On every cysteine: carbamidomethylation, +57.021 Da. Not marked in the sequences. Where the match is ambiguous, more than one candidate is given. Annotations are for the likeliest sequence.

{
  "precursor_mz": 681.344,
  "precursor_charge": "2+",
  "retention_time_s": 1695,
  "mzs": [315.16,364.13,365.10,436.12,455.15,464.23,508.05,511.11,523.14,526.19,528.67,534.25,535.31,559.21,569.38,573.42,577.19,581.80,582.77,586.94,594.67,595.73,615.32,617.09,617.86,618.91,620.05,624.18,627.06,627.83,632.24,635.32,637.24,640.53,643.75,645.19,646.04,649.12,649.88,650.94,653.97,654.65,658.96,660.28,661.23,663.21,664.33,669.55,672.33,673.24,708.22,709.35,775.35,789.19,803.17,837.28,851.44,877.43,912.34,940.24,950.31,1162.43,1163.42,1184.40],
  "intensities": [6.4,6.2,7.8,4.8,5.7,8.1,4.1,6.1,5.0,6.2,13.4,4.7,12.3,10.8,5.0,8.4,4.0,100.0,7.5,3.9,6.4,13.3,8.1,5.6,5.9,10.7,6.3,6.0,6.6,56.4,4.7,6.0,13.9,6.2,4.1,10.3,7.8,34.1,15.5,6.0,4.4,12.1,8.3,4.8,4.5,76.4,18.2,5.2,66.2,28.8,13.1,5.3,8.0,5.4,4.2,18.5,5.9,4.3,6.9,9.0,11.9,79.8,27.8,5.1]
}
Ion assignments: 523.14 y(4); 581.80 y(10) 2+; 637.24 y(5); 672.33 parent-H2O 2+; 708.22 y(6); 709.35 y(6) 13C; 837.28 y(7); 950.31 y(8); 1162.43 y(10); 1163.42 y(10) 13C
Call: AKPDIEANYQGR
Estimated probability: 0.99
Molecular formula: C58H92N18O20
Calculated monoisotopic mass: 1360.6735 Da
Cleavages seen: 6 of 11
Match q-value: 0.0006
Termini: one end was not made by the enzyme
Order not fixed by the main ion series: A1-K2, P3-D4, Y9-R12

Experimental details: The sample originates from Escherichia coli. Sample conditions: method: C18 nanoLC, Orbitrap Fusion Lumos, positive mode, DDA CID. Proteolytic enzyme: trypsin. How were the ions fragmented? By CID. The fragment scans are low resolution (about ±0.5 m/z).